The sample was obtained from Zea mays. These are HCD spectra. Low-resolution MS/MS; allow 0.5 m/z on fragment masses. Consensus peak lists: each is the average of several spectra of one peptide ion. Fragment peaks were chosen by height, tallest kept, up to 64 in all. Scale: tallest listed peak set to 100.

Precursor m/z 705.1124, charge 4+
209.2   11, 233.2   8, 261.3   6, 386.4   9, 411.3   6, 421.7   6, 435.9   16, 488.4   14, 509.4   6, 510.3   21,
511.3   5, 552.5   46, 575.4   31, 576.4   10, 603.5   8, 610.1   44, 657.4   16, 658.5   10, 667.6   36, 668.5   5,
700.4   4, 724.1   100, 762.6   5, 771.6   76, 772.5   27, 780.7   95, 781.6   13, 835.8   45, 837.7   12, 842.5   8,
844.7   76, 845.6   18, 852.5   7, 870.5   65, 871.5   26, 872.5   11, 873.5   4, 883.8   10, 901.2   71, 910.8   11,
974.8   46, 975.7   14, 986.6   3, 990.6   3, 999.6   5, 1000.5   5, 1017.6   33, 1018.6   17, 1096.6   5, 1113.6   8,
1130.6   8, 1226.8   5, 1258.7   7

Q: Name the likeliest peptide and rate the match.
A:
1. AHSDVFNVFLQILDDGRVTDSQGRK	99%

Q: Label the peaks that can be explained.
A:
b2	209.2
b7 2+	386.4
b4	411.3
b8 2+	435.9
y4	488.4
b9 2+	509.4
b5	510.3
b5 13C	511.3
y10 2+	552.5
y5	575.4
y5 13C	576.4
y11 2+	610.1
b6	657.4
y12 2+	667.6
y13 2+	724.1
b7 or y14-H2O 2+	771.6
y14 2+	780.7
a8	842.5
y15 2+	844.7
b8-H2O	852.5
b8	870.5
b8 13C	871.5
y16 2+	901.2
y17 2+	974.8
b9-H2O	999.6
b9-NH3	1000.5
b9	1017.6
b9 13C	1018.6
b10	1130.6
b11	1258.7

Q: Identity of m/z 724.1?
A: The signal at m/z 724.1 is annotated y13 2+: the last 13 residues (LDDGRVTDSQGRK), charge 2+.